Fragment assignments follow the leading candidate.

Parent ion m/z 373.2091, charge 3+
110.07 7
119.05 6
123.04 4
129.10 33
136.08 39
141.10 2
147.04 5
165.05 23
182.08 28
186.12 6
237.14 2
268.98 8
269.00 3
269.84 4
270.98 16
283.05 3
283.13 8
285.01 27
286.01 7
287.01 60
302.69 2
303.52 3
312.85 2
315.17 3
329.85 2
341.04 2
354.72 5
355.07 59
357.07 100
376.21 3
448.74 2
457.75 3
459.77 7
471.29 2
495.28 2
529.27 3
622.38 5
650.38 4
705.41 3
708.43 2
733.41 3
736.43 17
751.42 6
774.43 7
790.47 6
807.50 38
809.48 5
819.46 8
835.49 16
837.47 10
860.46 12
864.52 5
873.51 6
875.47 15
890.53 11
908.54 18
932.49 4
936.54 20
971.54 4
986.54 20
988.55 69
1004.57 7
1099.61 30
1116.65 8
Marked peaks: 182.08 y1+ +Y, 283.13 y2+ +T, 932.49 y7+, 186.12 b2+ +GK, 315.17 b3+ +E, 736.43 b6+ +KRH, 835.49 b7+ +V, 936.54 b8+ +T, 457.75 y7-H2O++, 459.77 b8-H2O++, 708.43 a6+, 807.50 a7+, 908.54 a8+, 110.07 imm H, 136.08 imm Y
Sequence: GKEKRHVTY [confident]
Modified residues: none; Chemical formula: C49H80N16O14; Calculated mass: 1116.6040 Da; Mass error: +1.3 ppm; Explained intensity: 25%; Bond coverage: 5 of 8; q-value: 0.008; Precursor neutral mass: 1116.605 Da

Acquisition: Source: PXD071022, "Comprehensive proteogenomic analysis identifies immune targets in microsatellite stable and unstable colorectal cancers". The sample was obtained from Homo sapiens. The sample: material: primary tumor tissue (colon); clinical group: colorectal adenocarcinoma; extract: HLA class I peptides (W6/32 immunoprecipitation). No enzymatic digestion preceded the measurement of these peptides. The spectra were recorded on Orbitrap Ascend.